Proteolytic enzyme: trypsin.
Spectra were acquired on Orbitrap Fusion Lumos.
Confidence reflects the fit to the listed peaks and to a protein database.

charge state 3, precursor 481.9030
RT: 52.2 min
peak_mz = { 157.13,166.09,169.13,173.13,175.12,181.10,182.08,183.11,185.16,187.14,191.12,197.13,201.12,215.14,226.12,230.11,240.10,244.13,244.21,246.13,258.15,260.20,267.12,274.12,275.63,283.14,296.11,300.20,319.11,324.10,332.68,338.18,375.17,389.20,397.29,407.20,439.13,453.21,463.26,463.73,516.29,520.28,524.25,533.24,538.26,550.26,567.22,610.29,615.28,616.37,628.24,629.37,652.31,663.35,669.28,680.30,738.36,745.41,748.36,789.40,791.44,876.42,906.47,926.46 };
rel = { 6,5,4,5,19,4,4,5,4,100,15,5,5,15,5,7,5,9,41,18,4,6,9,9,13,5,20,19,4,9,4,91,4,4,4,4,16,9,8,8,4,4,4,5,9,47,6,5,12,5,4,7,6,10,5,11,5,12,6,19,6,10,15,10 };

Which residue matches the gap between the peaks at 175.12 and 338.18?
The residue mass of tyrosine (Y) is 163.06, which matches the gap of 163.06.

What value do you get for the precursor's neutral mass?
Neutral mass: 1442.687 Da; formula: (m/z − 1.00728) × 3.

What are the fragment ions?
{"175.12": "y1+ +R", "338.18": "y2+ +Y", "453.21": "y3+ +D", "550.26": "y4+ +P", "275.63": "y4++", "663.35": "y5+ +I", "791.44": "y6+ +K", "906.47": "y7+ +D", "615.28": "y9++ +C[Carbamidomethyl]Y", "215.14": "b2+ +TL", "375.17": "b3+ +C[Carbamidomethyl]", "533.24": "y4-NH3+", "197.13": "b2-H2O+", "876.42": "b7-H2O+", "187.14": "a2+", "244.13": "internal-DK", "246.13": "internal-LC[Carbamidomethyl]-CO", "274.12": "internal-LC[Carbamidomethyl]", "296.11": "internal-C[Carbamidomethyl]Y-CO", "324.10": "internal-C[Carbamidomethyl]Y", "439.13": "internal-C[Carbamidomethyl]YD", "520.28": "internal-YDKI", "567.22": "internal-C[Carbamidomethyl]YDK"}

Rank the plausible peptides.
TLC[Carbamidomethyl]YDKIPDYR
ID confidence: very strong, 99%
Probably mixed in: VSEHGDYTIHC[Carbamidomethyl]LLNNR (4+, m/z 482.73): y4+ 516.29, y5+ 629.37, y6+ 789.40, y7+ 926.46